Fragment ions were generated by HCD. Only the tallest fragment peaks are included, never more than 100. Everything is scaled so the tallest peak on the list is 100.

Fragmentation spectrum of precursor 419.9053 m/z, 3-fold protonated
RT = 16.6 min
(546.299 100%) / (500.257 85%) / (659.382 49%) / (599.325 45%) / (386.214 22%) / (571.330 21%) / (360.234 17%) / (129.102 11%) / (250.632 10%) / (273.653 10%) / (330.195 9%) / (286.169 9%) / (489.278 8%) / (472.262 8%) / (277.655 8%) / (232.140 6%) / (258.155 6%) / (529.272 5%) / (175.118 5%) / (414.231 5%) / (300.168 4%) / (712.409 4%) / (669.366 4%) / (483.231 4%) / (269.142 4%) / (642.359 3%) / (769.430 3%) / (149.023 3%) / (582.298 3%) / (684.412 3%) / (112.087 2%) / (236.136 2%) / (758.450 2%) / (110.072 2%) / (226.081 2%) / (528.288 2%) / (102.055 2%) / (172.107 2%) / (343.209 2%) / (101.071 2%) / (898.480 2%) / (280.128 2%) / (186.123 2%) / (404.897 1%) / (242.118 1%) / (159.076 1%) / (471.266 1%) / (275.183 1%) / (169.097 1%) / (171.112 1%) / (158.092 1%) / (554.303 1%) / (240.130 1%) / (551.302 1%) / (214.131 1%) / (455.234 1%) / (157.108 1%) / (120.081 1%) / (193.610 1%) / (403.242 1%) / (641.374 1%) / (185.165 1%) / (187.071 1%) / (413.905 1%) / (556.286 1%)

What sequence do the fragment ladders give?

For precursor m/z 419.9053 and charge 3+: neutral mass 1256.694 Da.

The y ladder begins at 19.018 (water plus a proton) and is read from the C-terminus:
y1 175.118: +156.100 = R
y2 232.140: +57.022 = G
y3 360.234: +128.094 = K
y4 489.278: +129.044 = E
y5 546.299: +57.021 = G
y6 659.382: +113.083 = L/I
y7 758.450: +99.068 = V
From: last y ion; to: whole peptide (MH+); difference: 499.25 = residues left unassigned

With a proton (1.007) as the starting point, the b ladder from the N-terminus reads:
b2 258.155: +257.148 = a gap that fits E + K, or R + T (order open)
b3 386.214: +128.059 = Q
b4 500.257: +114.043 = N
b5 599.325: +99.068 = V
b6 712.409: +113.084 = L/I
b7 769.430: +57.021 = G
b8 898.480: +129.050 = E
The last b ion falls 341.21 short of MH+ minus water, which corresponds to residues left unassigned

These steps get as far as [gap 257.148]QNVLGEKGR, leaving the gaps open. L is written for L/I.

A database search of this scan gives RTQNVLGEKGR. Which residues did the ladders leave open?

257.148 Da is RT, whose residues add up to 257.149.
Calculated mass 1256.695 Da; observed 1256.694 Da.

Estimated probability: 0.99
Labelled peaks: {"175.118": "y1", "232.140": "y2", "360.234": "y3", "489.278": "y4", "546.299": "y5", "273.653": "y5++", "659.382": "y6", "330.195": "y6++", "758.450": "y7", "551.302": "y10++", "258.155": "b2", "386.214": "b3", "193.610": "b3++", "500.257": "b4", "250.632": "b4++", "599.325": "b5", "300.168": "b5++", "712.409": "b6", "769.430": "b7", "898.480": "b8", "157.108": "y1-H2O", "158.092": "y1-NH3", "214.131": "y2-H2O", "343.209": "y3-NH3", "172.107": "y3-NH3++", "471.266": "y4-H2O", "236.136": "y4-H2O++", "528.288": "y5-H2O", "529.272": "y5-NH3", "641.374": "y6-H2O", "642.359": "y6-NH3", "483.231": "b4-NH3", "242.118": "b4-NH3++", "582.298": "b5-NH3", "472.262": "a4", "571.330": "a5", "684.412": "a6", "413.905": "p-H2O+++", "414.231": "p-NH3+++", "159.076": "internal-GE-CO", "171.112": "internal-LG", "186.123": "internal-KG", "187.071": "internal-GE", "101.071": "immonium Q", "102.055": "immonium E", "112.087": "immonium R-NH3"}